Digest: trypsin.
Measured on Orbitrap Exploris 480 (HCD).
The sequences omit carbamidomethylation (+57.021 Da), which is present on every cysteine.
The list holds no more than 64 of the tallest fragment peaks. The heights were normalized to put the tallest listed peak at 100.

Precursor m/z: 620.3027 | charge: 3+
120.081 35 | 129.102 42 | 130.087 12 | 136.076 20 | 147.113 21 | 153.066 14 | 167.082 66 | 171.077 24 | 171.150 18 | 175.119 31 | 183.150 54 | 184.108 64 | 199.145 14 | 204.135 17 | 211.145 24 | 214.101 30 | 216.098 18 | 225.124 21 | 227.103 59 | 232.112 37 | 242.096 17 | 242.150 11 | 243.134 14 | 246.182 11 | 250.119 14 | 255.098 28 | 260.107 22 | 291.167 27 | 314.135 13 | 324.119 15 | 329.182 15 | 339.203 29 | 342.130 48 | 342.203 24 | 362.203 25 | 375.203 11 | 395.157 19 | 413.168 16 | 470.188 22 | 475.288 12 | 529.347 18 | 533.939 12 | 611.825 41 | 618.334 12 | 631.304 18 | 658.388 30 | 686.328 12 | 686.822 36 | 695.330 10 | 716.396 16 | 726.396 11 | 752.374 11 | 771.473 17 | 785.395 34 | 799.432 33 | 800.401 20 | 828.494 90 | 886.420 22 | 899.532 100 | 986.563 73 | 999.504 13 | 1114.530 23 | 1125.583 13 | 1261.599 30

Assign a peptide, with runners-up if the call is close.
QMPLQFDLCNHIASGK
P(correct): 0.99
Competing matches: nothing close

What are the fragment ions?
immonium F	120.081
y1-H2O	129.102
y1-NH3	130.087
y1	147.113
y2	204.135
ASG internal	216.098
a2	232.112
b2-H2O	242.096
b2	260.107
y3	291.167
IASG internal	329.182
PLQ internal	339.203
y4	362.203
y5	475.288
y14(3+)	533.939
y11(2+)	631.304
y12-H2O(2+)	686.328
y12-NH3(2+)	686.822
y12(2+)	695.330
y7	726.396
y14(2+)	800.401
y8	886.420
y9	999.504
y10	1114.530
y11	1261.599